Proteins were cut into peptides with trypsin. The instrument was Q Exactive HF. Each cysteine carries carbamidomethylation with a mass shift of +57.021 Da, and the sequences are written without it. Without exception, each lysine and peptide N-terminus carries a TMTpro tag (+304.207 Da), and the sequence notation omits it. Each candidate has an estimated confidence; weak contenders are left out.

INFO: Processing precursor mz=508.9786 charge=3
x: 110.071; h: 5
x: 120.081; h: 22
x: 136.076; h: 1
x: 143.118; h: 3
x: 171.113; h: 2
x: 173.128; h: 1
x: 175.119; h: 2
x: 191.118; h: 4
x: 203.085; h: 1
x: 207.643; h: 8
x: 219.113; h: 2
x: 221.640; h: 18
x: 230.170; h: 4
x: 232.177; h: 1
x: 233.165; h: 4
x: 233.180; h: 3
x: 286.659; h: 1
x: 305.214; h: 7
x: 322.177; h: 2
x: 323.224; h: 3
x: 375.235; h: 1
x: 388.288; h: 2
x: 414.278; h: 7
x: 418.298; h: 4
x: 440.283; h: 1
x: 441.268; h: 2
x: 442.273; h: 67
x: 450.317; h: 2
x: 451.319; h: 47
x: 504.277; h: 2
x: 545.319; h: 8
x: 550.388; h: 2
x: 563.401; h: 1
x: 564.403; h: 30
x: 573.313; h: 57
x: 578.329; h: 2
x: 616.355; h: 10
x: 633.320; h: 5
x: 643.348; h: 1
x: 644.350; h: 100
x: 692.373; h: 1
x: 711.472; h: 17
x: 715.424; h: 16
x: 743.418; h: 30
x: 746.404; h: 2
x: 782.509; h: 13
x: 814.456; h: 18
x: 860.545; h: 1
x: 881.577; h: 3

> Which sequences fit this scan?
HMAVAFLK (prob. 99%)

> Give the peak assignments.
644.35 is b3, 442.27 is b1, 573.31 is b2, 451.32 is y1, 564.40 is y2, 743.42 is b4, 120.08 is immonium F, 814.46 is b5, 221.64 is b1²⁺, 711.47 is y3, 715.42 is a4, 782.51 is y4, 616.36 is a3, 545.32 is a2, 305.21 is cleaved tag, 414.28 is a1, 110.07 is immonium H, 191.12 is internal-AF-CO, 143.12 is internal-AV-CO, 881.58 is y5, 219.11 is internal-AF, 171.11 is internal-AV, 203.09 is internal-MA

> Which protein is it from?
Galactose-3-O-sulfotransferase 3 (Gal3st3, F7F952), residues 63 to 70.